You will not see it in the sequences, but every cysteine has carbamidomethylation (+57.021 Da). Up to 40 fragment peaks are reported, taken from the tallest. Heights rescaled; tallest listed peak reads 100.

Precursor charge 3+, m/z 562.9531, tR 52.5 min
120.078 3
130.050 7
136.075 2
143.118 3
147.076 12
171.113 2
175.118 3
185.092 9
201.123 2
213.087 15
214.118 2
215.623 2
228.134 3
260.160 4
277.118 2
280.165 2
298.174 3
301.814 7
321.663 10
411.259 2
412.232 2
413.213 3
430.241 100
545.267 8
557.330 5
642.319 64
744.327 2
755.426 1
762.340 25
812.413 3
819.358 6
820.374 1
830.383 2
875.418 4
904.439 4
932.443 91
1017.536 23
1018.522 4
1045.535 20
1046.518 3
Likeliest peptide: FDREVDIGIPDPTGR (99%)
Mods: none
Formula: C73H115N21O25
Mass error: +0.1 ppm
Explained intensity: 84%
Protein: CDC48 protein (SMACR_00109, A0A8S8ZNS3)
Location: 383-397
Species: Sordaria macrospora
Order not fixed by the main ion series: F1-D6, P12-G14
Matched peaks: 120.078 (imm. F); 143.118 (internal IG-CO); 171.113 (internal IG); 175.118 (y1); 185.092 (internal PD-CO); 213.087 (internal PD); 215.623 (y4 2+); 321.663 (y6 2+); 412.232 (y4-H2O); 413.213 (y4-NH3); 430.241 (y4); 545.267 (y5); 642.319 (y6); 744.327 (b6-H2O); 762.340 (b6); 812.413 (y8); 875.418 (b7); 932.443 (b8); 1017.536 (a9); 1045.535 (b9)

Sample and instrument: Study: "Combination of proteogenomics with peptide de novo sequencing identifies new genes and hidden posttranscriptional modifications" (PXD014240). Material from Sordaria macrospora was analysed. enzyme=trypsin.